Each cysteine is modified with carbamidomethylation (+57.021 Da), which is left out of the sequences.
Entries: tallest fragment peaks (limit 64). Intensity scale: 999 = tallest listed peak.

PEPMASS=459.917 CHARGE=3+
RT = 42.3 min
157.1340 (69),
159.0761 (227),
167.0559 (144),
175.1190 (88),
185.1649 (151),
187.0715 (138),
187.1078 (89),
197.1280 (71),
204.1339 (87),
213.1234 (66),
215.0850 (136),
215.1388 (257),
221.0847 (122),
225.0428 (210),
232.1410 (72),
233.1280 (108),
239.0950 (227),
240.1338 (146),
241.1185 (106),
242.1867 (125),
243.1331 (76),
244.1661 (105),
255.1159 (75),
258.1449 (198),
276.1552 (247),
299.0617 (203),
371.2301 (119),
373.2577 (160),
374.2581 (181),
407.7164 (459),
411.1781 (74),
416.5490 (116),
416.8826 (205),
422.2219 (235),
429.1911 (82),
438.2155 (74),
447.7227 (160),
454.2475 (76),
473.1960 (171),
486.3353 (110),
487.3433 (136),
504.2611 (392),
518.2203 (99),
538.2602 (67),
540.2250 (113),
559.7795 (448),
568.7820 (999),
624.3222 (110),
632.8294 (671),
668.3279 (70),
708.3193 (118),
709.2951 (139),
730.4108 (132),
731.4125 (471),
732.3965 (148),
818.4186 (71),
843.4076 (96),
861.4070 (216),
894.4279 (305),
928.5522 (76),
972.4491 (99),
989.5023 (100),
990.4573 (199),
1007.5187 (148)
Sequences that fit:
#1 LKELGFREEEK [firm]
PTMs: none; Matched intensity: 39%; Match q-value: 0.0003; From protein: Dihydropteroate synthase (folP, O67448); Species: Aquifex aeolicus; Measured neutral mass: 1376.729 Da
Identified fragments: 242.1867 b2; 258.1449 y2-H2O; 276.1552 y2; 371.2301 b3; 422.2219 y10+++; 447.7227 y7++; 454.2475 p-NH3+++; 504.2611 y8++; 559.7795 y9-H2O++; 568.7820 y9++; 624.3222 y10-NH3++; 632.8294 y10++; 894.4279 y7; 989.5023 y8-H2O; 1007.5187 y8

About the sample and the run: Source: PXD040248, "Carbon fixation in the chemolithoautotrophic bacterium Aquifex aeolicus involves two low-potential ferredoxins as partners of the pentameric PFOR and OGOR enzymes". Taxonomy: Aquifex aeolicus. Enzyme used for proteolysis: trypsin. For these measurements the instrument was Q Exactive and fragmentation was done by HCD.